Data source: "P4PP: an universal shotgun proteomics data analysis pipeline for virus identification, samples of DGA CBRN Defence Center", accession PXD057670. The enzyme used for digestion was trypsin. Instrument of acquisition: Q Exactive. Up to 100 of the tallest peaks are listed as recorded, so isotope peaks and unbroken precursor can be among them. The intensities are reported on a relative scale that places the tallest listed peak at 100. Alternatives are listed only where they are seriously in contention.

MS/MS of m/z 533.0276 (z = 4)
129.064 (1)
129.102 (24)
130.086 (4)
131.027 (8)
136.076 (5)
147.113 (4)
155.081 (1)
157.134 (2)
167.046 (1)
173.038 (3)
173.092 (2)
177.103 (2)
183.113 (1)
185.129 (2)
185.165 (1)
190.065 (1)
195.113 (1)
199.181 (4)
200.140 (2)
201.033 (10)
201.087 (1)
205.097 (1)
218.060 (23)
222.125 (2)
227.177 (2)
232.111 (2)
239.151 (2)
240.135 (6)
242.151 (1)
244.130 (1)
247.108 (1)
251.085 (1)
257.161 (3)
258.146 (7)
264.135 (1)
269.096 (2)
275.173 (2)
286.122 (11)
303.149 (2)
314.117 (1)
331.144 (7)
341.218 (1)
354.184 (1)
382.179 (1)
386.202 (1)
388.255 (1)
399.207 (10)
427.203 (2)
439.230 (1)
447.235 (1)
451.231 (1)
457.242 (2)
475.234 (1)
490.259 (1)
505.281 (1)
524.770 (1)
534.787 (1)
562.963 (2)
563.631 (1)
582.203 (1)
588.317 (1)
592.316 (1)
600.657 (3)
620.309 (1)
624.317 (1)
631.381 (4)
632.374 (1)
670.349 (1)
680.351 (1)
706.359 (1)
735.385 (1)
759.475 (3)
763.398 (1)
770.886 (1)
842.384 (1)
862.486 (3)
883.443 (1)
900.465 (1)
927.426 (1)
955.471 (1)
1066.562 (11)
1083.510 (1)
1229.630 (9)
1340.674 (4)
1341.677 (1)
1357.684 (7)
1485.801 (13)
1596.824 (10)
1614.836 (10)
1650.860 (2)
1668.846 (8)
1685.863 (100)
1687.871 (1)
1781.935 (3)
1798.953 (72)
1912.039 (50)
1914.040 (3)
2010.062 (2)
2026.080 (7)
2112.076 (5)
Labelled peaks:
y(1)	147.11
y(2)	275.17
y(3)	388.26
y(6)	631.38
y(7)	759.48
y(8)	862.49
y(9)++	505.28
y(10)	1066.56
y(11)	1229.63
y(12)	1357.68
y(13)	1485.80
y(14)	1614.84
y(15)	1685.86
y(16)	1798.95
y(17)	1912.04
y(18)	2026.08
b(2)	218.06
b(3)	331.14
b(8)	900.47
y(1)-H2O	129.10
y(1)-NH3	130.09
y(2)-H2O	257.16
y(2)-NH3	258.15
y(12)-NH3	1340.67
y(12)-H2O++	670.35
y(14)-H2O	1596.82
y(15)-NH3	1668.85
y(16)-NH3	1781.94
b(2)-NH3	201.03
b(3)-NH3	314.12
b(4)-NH3	427.20
b(8)-NH3	883.44
a(2)	190.07
a(3)	303.15
int. LA-CO	157.13
int. AE-CO	173.09
int. GF-CO	177.10
int. LA	185.13
int. LL-CO	199.18
int. AE	201.09
int. GF	205.10
int. LL	227.18
int. CK	232.11
int. IQ	242.15
int. GSV	244.13
int. FC	251.09
int. NLL	341.22
int. EKQ	386.20
int. AEKQ	457.24
imm Y	136.08
y(12)-NH3 isotope	1341.68
Peptide: CNLLAEKQYGFCKGSVIQK
Assignment confidence: confident
Formula: C94H153N25O27S2
Mass error: +0.2 ppm
Backbone bonds with an ion: 16 of 18
Protein match: Alpha-2-HS-glycoprotein (AHSG, P12763)
Residues: 219-237
Stretches of unproven order: G14-V16